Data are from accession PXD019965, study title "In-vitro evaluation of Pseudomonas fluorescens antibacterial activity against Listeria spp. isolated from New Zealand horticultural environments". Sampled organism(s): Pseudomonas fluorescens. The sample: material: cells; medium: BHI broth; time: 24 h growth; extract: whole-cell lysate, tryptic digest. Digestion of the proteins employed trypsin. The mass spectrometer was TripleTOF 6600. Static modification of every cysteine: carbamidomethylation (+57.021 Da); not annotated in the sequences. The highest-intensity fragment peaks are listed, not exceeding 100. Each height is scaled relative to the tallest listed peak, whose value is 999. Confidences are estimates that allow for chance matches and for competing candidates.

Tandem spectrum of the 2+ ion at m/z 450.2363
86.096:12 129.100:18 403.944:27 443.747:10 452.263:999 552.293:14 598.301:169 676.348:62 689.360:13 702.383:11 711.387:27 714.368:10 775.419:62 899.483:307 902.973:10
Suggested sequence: STLPPCPK, 90%
Modifications: only the fixed ones; Molecular formula: C39H66N10O12S; Monoisotopic mass: 898.4582 Da; Measured neutral mass: 898.458 Da
Interpreted peaks: [(598.301, "y5"), (711.387, "y6"), (86.096, "immonium L/I")]